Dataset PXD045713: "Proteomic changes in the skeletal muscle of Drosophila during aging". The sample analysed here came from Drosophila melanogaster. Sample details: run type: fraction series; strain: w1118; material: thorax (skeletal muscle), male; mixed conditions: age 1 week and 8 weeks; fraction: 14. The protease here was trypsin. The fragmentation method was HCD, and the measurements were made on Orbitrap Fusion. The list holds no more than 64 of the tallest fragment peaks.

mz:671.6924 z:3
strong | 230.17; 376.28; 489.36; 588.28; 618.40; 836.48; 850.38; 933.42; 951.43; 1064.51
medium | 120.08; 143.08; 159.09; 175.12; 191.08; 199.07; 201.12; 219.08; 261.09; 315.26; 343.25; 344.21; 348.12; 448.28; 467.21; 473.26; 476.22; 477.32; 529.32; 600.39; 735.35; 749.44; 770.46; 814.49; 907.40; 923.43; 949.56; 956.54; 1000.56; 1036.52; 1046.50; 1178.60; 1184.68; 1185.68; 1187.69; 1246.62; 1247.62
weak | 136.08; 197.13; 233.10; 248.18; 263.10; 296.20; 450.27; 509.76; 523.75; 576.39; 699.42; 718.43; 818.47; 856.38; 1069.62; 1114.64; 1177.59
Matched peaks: y(1) 376.28; y(2) 489.36; y(3) 618.40; y(4) 749.44; y(5) 836.48; y(6) 949.56; b(1) 344.21; b(2) 473.26; b(3) 588.28; b(4) 735.35; b(5) 850.38; b(6) 951.43; b(7) 1064.51; b(8) 1177.59; y(3)-H2O 600.39; y(5)-H2O 818.47; b(6)-H2O 933.42; b(7)-H2O 1046.50; b(9)-H2O 1246.62; a(6) 923.43; a(7) 1036.52; int SM-CO 191.08; int LS 201.12; int SM 219.08; int ME-CO 233.10; int ME 261.09; int DF 263.10; int SME 348.12; imm(F) 120.08; whole tag 230.17; b(8) isotope 1178.60; b(9)-H2O isotope 1247.62
ID: [+229.1629]-NEDFDTLLSMEIK[+229.1629]
Probability: 99%
Formula: C83[13C]8H147N17[15N]2O29S; Calculated monoisotopic mass: 2012.0542 Da; Mass error: +0.6 ppm; Intensity explained: 79%; Bonds covered: 12 of 12; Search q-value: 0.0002; Protein: RE62284p (Ced-12, Q8MS15); Species: Drosophila melanogaster; Observed mass: 2012.055 Da; Residues whose order the peaks leave open: none